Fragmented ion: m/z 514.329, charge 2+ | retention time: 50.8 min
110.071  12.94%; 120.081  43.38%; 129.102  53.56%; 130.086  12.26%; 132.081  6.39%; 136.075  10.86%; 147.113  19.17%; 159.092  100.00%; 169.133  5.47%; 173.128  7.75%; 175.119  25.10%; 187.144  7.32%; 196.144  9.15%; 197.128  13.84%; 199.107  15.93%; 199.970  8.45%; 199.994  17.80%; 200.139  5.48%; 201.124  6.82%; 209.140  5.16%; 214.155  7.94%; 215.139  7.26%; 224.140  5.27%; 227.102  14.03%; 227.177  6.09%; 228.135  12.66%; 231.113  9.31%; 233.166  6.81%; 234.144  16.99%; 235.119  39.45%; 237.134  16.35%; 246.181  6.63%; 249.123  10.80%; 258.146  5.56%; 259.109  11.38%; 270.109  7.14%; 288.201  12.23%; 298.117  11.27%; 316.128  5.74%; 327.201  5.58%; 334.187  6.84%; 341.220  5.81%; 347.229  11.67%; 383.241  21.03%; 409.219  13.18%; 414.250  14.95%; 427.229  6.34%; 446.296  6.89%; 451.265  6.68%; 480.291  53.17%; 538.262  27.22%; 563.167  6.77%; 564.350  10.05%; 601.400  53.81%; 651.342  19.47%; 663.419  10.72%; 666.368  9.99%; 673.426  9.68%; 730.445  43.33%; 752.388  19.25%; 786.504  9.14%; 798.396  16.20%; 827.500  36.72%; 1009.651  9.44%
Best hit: QLLNIVLSK, 90%
Modifications: none
Formula: C47H86N12O13
Theoretical neutral mass: 1026.6437 Da
Matched intensity: 18%
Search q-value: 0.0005
Protein's organism: Apis mellifera
Stretches of unproven order: Q1-L2, N4-I5
Peak labels:
110.071  12.94% unassigned; 120.081  43.38% unassigned; 129.102  53.56% y1-H2O; 130.086  12.26% y1-NH3; 132.081  6.39% unassigned; 136.075  10.86% unassigned; 147.113  19.17% y1; 159.092  100.00% unassigned; 169.133  5.47% unassigned; 173.128  7.75% unassigned; 175.119  25.10% unassigned; 187.144  7.32% unassigned; 196.144  9.15% unassigned; 197.128  13.84% unassigned; 199.107  15.93% unassigned; 199.970  8.45% unassigned; 199.994  17.80% unassigned; 200.139  5.48% unassigned; 201.124  6.82% unassigned; 209.140  5.16% unassigned; 214.155  7.94% a2; 215.139  7.26% y4-NH3++; 224.140  5.27% b2-H2O; 227.102  14.03% unassigned; 227.177  6.09% unassigned; 228.135  12.66% unassigned; 231.113  9.31% unassigned; 233.166  6.81% unassigned; 234.144  16.99% y2; 235.119  39.45% unassigned; 237.134  16.35% unassigned; 246.181  6.63% unassigned; 249.123  10.80% unassigned; 258.146  5.56% unassigned; 259.109  11.38% unassigned; 270.109  7.14% unassigned; 288.201  12.23% unassigned; 298.117  11.27% unassigned; 316.128  5.74% unassigned; 327.201  5.58% unassigned; 334.187  6.84% unassigned; 341.220  5.81% unassigned; 347.229  11.67% y3; 383.241  21.03% unassigned; 409.219  13.18% unassigned; 414.250  14.95% unassigned; 427.229  6.34% unassigned; 446.296  6.89% y4; 451.265  6.68% b4-H2O; 480.291  53.17% unassigned; 538.262  27.22% unassigned; 563.167  6.77% unassigned; 564.350  10.05% b5-H2O; 601.400  53.81% unassigned; 651.342  19.47% unassigned; 663.419  10.72% b6-H2O; 666.368  9.99% unassigned; 673.426  9.68% y6; 730.445  43.33% unassigned; 752.388  19.25% unassigned; 786.504  9.14% y7; 798.396  16.20% unassigned; 827.500  36.72% unassigned; 1009.651  9.44% unassigned
Likely co-fragmented peptide: EFTLEFSR, 2+, precursor 514.76. Ions: y1 175.119, y3 409.219, y4 538.262, y5 651.342, y6 752.388

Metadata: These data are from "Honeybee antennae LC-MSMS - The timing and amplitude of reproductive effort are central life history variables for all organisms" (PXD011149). Taxon: Apis mellifera. Nurse bee antennae homogenized in liquid nitrogen, urea/thiourea/CHAPS lysis, trypsin digestion, high pH reversed-phase fractionation into 7 fractions; nano-LC-MS/MS on Q Exactive HF with EASY-nLC 1200; label-free quantification in PEAKS. enzyme=trypsin.